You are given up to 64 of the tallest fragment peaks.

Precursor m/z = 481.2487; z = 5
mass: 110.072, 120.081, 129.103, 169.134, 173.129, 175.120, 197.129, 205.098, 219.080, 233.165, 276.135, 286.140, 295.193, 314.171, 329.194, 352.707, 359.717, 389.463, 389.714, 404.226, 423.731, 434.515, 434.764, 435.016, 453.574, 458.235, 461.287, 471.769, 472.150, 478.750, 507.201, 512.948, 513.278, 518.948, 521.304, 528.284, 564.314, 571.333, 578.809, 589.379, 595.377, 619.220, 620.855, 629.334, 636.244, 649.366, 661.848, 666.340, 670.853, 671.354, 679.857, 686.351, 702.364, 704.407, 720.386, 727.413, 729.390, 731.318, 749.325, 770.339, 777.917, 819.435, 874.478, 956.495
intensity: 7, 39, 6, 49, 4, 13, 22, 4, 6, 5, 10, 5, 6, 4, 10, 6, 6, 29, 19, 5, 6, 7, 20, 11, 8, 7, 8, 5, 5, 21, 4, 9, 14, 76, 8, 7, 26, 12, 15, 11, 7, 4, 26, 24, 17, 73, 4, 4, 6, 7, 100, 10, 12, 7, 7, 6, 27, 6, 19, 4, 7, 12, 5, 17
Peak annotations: {"175.120": "y1", "461.287": "y4", "589.379": "y5", "295.193": "y5++", "197.129": "y5+++", "704.407": "y6", "352.707": "y6++", "819.435": "y7", "956.495": "y8", "478.750": "y8++", "528.284": "y9++", "578.809": "y10++", "629.334": "y11++", "679.857": "y12++", "453.574": "y12+++", "729.390": "y13++", "777.917": "y14++", "518.948": "y14+++", "507.201": "b4", "636.244": "b5", "749.325": "b6", "670.853": "y12-H2O++", "720.386": "y13-H2O++", "619.220": "b5-NH3", "731.318": "b6-H2O", "276.135": "int(FQ)", "314.171": "int(AEI)", "110.072": "Imm-H", "120.081": "Imm-F", "671.354": "y12-H2O++ M+1"}
Putative peptide: C(cam)FQAEIVPVTTTVHDDKGTKR (confidence 99%)
Modified residues: carbamidomethylation on C1
Error: +0.5 ppm
Share of listed intensity explained: 55%
Bond coverage: 15 of 20
Protein match: 3-ketoacyl-CoA thiolase, peroxisomal (ACAA1, P09110)
Protein's organism: Homo sapiens
Residues the ladder does not order: C1-A4, G18-K20

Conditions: The origin of the sample is Homo sapiens. Ions fragmented via HCD.